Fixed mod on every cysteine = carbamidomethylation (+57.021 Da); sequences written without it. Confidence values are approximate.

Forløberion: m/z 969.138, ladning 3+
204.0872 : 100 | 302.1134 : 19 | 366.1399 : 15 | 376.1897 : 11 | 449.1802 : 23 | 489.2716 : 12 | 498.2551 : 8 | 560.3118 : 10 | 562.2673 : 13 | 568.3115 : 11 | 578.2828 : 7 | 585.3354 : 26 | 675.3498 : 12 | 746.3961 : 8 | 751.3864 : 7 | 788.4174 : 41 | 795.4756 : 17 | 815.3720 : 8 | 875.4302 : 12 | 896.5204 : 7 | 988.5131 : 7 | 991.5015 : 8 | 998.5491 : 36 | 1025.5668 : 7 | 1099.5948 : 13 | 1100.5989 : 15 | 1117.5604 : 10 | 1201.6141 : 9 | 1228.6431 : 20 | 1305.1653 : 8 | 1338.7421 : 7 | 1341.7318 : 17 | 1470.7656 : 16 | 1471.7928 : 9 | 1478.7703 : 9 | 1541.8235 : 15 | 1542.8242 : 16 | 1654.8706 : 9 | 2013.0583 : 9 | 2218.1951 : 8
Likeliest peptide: none found
Neutral mass: 2904.392 Da

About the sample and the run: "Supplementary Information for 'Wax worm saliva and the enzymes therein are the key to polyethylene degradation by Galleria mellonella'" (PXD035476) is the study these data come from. Sample from Galleria mellonella. Saliva diluted in Tris-Cl/NaCl/DTT/glycerol buffer; tryptic peptides separated on Easy-nLC 1000 with PepMap C18 (15 cm), 60 min gradient; Q Exactive HF, data-dependent top-15 HCD, positive mode; Sequest/Proteome Discoverer search. Recorded for this sample: material: saliva; time: larva; medium: beeswax. Digestion: trypsin. Acquisition was done on Q Exactive HF.